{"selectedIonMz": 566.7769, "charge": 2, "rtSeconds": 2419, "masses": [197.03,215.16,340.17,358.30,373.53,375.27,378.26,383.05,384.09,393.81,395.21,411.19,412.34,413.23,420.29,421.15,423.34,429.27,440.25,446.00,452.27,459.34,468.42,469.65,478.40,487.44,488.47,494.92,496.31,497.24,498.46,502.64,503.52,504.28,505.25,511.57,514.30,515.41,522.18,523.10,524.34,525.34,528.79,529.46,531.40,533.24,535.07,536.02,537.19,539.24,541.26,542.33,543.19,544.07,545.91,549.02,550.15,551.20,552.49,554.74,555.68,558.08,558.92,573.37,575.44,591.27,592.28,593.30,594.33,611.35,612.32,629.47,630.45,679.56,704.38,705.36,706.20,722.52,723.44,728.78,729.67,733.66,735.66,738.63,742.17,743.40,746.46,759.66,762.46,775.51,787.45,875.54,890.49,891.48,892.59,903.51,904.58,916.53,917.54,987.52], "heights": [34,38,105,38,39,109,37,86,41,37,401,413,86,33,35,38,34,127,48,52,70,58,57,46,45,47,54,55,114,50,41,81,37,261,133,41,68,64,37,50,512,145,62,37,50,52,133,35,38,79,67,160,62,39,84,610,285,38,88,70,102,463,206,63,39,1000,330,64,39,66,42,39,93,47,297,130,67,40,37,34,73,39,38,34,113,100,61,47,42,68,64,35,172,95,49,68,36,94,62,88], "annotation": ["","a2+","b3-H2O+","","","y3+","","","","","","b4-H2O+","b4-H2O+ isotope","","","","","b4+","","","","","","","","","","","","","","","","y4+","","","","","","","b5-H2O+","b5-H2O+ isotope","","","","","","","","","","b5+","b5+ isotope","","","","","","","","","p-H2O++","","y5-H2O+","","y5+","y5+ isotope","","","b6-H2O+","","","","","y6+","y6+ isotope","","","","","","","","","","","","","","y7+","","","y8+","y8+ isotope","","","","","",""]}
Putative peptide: ELDALSEEAR (near certain)
Precursor error: -1.4 ppm | Intensity explained: 45% | Backbone bonds with an ion: 6 of 9 | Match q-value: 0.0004 | Protein: Adenylosuccinate synthetase (purA, Q181Q7) | Protein positions: 111-120

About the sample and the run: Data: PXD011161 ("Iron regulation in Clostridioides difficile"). This one is from Clostridioides difficile 050-P50-2011. Recorded for this sample: material: cells (cytoplasmic proteome); genotype: wild type; treatment: high iron; dose: 15 µM iron; time: exponential growth phase; medium: Clostridium difficile minimal medium (CDMM). Protease used: trypsin. These are CID spectra acquired on LTQ Orbitrap Elite. The fragment scans are low resolution (about ±0.5 m/z).